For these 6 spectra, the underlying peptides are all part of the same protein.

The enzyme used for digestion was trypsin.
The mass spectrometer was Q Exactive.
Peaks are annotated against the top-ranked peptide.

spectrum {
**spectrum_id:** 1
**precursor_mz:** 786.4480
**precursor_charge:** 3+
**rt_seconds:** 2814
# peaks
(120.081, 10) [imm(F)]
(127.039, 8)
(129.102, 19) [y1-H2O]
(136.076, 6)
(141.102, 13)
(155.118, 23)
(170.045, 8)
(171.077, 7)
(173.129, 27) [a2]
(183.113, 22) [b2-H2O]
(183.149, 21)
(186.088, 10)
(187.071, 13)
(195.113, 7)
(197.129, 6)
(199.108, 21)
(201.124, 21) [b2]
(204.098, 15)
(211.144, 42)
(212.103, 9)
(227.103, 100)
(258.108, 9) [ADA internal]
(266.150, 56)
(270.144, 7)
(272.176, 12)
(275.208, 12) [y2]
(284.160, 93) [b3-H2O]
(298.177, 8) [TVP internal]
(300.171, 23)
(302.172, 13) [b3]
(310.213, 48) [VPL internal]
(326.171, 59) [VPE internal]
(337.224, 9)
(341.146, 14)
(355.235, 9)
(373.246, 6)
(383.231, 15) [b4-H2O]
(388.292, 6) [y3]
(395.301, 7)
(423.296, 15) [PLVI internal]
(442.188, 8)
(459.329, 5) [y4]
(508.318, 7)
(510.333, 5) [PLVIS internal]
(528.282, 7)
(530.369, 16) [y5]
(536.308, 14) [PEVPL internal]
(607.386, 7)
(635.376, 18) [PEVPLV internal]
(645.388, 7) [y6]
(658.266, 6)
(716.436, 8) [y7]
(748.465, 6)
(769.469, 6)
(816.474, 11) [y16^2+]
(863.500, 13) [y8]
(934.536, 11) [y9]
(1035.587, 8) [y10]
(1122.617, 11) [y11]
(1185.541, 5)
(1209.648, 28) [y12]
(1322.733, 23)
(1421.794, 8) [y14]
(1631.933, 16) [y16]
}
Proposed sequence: ISTVPEVPLVISSTAFADAAIKK, secure

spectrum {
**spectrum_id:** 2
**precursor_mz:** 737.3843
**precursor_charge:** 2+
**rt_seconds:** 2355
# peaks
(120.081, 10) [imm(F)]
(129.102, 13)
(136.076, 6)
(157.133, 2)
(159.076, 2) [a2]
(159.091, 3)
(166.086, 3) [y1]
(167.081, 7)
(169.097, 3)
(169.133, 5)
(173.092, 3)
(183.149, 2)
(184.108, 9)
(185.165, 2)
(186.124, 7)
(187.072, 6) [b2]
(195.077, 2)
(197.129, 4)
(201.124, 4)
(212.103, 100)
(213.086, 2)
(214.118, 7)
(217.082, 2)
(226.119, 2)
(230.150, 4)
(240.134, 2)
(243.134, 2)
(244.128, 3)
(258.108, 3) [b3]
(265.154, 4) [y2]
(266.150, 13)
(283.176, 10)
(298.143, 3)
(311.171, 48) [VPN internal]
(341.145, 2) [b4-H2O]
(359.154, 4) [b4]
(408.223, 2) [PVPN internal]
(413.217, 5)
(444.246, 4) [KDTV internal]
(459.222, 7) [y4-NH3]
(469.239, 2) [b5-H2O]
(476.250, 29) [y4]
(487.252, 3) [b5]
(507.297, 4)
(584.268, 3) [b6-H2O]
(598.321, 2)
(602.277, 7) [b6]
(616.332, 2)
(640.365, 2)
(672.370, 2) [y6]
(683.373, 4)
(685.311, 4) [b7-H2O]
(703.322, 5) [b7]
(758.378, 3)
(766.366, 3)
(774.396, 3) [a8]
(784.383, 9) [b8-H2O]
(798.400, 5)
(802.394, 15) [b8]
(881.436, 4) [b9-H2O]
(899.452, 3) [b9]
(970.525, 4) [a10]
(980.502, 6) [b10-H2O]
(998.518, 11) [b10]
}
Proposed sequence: GEATKDTVPVPNVF, secure

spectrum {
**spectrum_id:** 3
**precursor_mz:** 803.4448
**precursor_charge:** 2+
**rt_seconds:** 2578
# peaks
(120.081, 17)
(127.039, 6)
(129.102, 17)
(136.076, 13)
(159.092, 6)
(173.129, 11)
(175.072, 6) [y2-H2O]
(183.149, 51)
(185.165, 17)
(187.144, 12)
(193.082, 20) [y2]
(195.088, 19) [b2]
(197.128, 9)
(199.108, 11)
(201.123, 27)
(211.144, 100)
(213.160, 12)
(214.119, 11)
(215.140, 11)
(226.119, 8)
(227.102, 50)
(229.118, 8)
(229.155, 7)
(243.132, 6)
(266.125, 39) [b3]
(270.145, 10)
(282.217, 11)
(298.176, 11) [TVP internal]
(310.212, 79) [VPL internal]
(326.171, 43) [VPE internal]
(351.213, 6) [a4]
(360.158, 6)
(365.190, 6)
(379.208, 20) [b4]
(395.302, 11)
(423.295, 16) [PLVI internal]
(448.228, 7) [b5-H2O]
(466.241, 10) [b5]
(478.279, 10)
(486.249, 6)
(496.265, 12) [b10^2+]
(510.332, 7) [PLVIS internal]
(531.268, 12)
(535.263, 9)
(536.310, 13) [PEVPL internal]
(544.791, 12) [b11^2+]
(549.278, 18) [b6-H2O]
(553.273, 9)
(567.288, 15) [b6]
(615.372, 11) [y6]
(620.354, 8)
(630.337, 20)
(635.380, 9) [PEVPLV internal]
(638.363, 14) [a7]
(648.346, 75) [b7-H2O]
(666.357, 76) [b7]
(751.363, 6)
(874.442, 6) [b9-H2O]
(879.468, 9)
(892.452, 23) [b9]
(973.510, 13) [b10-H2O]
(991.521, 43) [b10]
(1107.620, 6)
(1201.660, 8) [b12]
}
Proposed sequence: GHAISTVPEVPLVISS, secure

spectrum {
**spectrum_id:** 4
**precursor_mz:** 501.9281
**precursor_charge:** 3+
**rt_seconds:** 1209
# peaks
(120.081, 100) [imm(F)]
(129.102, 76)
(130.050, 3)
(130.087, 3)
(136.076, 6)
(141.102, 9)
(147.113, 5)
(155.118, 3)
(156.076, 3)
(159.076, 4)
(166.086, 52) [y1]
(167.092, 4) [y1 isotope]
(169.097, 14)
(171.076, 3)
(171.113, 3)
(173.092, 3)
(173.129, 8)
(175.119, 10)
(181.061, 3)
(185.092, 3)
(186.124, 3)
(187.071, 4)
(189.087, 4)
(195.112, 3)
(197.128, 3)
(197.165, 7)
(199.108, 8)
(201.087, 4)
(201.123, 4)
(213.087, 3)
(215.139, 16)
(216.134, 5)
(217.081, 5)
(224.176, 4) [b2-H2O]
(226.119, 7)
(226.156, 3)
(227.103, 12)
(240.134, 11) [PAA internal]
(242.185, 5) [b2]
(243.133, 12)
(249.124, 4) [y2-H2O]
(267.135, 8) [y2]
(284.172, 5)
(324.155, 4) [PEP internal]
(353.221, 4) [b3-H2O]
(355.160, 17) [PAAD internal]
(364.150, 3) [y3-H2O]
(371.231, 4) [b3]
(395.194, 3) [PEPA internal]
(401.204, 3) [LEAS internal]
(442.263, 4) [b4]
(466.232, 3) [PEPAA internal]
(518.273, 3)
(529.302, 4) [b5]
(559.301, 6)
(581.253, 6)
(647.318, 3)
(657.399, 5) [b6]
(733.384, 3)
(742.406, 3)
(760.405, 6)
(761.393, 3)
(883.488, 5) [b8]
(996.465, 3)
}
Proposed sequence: KLEASKPEPAADTF, secure

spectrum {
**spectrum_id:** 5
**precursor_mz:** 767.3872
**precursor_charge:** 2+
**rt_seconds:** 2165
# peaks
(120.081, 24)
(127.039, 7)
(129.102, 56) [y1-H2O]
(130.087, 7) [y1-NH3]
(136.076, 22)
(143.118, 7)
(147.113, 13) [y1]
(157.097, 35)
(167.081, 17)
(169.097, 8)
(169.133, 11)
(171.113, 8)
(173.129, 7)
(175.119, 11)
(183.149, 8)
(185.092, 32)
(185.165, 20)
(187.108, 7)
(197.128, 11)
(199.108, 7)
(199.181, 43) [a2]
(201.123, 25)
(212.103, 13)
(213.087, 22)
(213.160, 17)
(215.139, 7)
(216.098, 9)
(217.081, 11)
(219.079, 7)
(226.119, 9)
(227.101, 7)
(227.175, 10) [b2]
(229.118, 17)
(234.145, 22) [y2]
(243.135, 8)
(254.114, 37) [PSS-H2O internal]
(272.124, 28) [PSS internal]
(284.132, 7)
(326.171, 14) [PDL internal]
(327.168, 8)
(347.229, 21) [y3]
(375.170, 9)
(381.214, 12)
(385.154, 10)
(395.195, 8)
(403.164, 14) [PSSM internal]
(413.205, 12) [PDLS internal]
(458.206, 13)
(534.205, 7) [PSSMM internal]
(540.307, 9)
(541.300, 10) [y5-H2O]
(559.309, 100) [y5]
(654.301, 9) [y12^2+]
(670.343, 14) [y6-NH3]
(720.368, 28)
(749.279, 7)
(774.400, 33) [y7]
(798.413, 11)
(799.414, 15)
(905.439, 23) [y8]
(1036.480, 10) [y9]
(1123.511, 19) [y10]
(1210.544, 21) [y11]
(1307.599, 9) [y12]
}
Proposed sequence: LLPSSMMSQPDLSK, secure

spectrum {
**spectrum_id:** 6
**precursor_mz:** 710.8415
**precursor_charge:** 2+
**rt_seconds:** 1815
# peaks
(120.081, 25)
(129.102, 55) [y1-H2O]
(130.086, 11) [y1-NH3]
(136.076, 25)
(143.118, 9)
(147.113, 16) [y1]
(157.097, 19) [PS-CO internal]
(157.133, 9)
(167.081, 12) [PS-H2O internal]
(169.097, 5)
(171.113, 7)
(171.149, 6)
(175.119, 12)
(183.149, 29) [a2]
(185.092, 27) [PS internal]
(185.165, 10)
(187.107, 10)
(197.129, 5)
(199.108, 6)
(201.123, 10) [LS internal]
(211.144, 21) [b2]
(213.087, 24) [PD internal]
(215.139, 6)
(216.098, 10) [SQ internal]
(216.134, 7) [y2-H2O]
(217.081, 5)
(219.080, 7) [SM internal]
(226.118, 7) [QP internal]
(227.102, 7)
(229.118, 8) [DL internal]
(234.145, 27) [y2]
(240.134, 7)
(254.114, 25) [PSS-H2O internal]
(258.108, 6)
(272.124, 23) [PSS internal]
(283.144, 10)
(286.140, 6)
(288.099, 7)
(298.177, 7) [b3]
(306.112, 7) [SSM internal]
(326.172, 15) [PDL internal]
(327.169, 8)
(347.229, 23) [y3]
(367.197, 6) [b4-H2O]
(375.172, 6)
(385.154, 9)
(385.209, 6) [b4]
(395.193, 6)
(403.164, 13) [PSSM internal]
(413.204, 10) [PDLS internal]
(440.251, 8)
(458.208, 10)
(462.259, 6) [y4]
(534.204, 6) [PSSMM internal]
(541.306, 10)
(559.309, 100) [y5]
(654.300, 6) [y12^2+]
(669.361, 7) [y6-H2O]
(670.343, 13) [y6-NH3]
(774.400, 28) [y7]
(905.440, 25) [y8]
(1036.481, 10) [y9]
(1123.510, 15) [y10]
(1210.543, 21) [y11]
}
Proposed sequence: LPSSMMSQPDLSK, secure

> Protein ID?
60S ribosomal protein (AA0117_g3753, A0A177DWF9, Alternaria alternata).

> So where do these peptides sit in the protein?
GEATKDTVPVPNVF (13-26), GHAISTVPEVPLVISS (139-154), ISTVPEVPLVISSTAFADAAIKK (142-164), LLPSSMMSQPDLSK (282-295), LPSSMMSQPDLSK (283-295), KLEASKPEPAADTF (351-364).

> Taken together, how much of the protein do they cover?
18% of the protein: 68 of 371 residues.